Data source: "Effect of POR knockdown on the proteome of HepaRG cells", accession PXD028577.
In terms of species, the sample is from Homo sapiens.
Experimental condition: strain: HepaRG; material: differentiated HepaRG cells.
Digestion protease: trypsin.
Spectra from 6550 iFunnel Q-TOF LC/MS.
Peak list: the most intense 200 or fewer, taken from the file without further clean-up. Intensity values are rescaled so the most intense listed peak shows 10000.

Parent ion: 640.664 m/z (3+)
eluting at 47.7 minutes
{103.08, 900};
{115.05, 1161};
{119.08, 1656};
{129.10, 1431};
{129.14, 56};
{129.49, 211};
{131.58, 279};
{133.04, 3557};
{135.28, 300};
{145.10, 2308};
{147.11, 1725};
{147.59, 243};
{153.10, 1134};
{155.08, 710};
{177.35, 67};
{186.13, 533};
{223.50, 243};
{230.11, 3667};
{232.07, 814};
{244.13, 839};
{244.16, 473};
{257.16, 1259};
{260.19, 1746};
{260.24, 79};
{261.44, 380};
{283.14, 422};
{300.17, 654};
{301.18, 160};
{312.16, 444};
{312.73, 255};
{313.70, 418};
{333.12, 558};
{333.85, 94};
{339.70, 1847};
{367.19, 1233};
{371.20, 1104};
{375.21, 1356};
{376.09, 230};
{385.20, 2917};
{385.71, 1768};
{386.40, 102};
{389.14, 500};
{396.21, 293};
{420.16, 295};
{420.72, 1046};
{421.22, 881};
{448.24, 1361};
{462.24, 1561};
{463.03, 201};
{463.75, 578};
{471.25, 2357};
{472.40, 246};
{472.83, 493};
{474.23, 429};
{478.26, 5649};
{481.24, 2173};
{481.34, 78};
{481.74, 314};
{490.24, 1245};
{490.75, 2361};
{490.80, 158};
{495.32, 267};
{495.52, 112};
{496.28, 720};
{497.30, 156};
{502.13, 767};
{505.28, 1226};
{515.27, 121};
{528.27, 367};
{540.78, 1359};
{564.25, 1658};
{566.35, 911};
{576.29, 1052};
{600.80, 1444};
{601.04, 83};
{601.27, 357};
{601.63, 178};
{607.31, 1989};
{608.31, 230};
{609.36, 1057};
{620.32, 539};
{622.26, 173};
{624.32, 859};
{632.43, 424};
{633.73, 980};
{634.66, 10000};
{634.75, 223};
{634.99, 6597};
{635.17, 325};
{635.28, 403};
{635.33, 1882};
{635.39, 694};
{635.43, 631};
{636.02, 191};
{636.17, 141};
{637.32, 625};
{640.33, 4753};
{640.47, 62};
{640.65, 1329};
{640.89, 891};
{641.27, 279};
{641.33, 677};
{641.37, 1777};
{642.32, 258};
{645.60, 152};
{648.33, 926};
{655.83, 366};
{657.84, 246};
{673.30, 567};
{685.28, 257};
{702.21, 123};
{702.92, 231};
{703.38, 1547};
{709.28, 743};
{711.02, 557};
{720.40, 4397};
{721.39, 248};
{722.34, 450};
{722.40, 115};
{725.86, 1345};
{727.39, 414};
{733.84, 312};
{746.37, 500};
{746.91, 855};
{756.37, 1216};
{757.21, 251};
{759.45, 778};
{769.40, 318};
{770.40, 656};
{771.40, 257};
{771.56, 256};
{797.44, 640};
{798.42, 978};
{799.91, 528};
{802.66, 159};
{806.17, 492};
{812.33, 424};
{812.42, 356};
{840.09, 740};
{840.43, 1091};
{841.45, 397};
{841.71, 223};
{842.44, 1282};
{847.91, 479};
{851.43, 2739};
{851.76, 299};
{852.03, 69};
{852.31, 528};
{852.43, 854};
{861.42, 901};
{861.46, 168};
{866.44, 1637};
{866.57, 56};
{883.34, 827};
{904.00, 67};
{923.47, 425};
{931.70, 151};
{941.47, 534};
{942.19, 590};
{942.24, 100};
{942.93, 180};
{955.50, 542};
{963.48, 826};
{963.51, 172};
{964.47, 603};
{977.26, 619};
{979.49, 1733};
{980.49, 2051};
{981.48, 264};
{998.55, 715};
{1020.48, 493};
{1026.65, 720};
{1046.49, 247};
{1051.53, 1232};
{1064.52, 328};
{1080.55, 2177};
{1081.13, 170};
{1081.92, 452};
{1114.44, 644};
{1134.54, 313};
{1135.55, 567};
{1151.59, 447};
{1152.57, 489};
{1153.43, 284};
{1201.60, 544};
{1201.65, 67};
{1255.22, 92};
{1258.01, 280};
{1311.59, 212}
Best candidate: AGK[Carbamyl]PVIC[Carbamidomethyl]ATQMLESMIK
How sure: 0.40
Could also be: [Carbamyl]-AGKPVIC[Carbamidomethyl]ATQMLESMIK, probability 0.35
The doubt is over which residue is modified.
Observed mass: 1918.970 Da
Explained peaks (top candidate): 129.10 [y1-H2O], 147.11 [y1], 232.07 [internal C[Carbamidomethyl]A], 260.19 [y2], 283.14 [b3-NH3], 300.17 [b3], 333.12 [internal C[Carbamidomethyl]AT], 385.20 [b7²⁺], 385.71 [b7²⁺ iso1], 420.72 [b8²⁺], 421.22 [b8²⁺ iso1], 462.24 [b9-H2O²⁺], 471.25 [b9²⁺], 478.26 [y4], 481.24 [y8-H2O²⁺], 481.74 [y8-H2O²⁺ iso1], 496.28 [b5], 540.78 [y9²⁺], 576.29 [y10²⁺], 600.80 [b11²⁺], 607.31 [y5], 608.31 [y5 iso1], 609.36 [b6], 634.66 [precursor-H2O³⁺], 634.99 [precursor-H2O³⁺ iso1], 642.32 [internal PVIC[Carbamidomethyl]AT], 648.33 [b12-H2O²⁺], 720.40 [y6], 756.37 [b14-H2O²⁺], 769.40 [b7], 851.43 [y7], 923.47 [b9-H2O], 941.47 [b9], 979.49 [y8], 980.49 [y8 iso1], 1051.53 [b10-H2O], 1080.55 [y9], 1134.54 [y10-NH3], 1151.59 [y10], 1311.59 [y11]